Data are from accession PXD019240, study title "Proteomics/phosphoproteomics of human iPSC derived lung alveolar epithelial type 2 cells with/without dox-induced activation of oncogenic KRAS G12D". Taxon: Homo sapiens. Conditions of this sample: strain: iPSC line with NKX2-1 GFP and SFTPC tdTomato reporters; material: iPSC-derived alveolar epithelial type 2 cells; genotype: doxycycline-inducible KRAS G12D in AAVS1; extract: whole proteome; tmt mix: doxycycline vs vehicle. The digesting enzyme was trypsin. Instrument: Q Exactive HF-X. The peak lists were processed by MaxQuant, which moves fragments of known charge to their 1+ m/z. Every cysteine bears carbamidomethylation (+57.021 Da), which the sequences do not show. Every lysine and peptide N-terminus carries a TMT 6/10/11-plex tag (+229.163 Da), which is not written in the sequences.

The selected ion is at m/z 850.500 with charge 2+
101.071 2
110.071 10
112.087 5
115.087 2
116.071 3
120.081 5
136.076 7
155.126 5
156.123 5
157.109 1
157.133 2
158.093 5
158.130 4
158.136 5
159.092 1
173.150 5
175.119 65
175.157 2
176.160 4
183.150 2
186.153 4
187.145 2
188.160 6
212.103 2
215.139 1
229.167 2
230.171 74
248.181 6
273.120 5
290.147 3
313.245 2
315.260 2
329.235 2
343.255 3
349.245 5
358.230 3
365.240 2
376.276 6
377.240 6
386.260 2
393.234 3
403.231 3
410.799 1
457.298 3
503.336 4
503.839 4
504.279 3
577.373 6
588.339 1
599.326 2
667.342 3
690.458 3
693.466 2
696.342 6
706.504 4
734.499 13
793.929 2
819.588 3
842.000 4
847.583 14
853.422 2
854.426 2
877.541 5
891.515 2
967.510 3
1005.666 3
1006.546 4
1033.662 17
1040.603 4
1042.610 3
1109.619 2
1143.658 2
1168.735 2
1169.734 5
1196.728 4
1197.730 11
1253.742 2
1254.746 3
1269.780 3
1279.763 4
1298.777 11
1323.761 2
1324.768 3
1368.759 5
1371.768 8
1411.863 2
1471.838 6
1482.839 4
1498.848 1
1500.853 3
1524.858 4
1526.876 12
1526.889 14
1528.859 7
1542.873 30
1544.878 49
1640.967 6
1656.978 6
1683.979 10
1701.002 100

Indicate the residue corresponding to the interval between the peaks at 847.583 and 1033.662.
The spacing of 186.079 matches tryptophan (W), whose residue mass is 186.079.

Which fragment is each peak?
175.119: y1+ +R | 290.147: y2+ +D | 403.231: y3+ +L | 504.279: y4+ +T | 667.342: y5+ +Y | 853.422: y6+ +W | 1323.761: y8+ +KL | 377.240: b1+ +F | 734.499: b2+ +K | 847.583: b3+ +L | 1033.662: b4+ +W | 1196.728: b5+ +Y | 157.109: y1-H2O+ | 158.093: y1-NH3+ | 273.120: y2-NH3+ | 1279.763: b6-H2O+ | 349.245: a1+ | 706.504: a2+ | 819.588: a3+ | 1005.666: a4+ | 1168.735: a5+ | 112.087: imm R-NH3 | 120.081: imm F | 136.076: imm Y | 159.092: imm W | 230.171: cleaved tag | 1324.768: y8+ M+1

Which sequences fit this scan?
FKLWYTLDR
ID confidence: confident, 99%

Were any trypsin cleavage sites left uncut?
1 in total, after K2.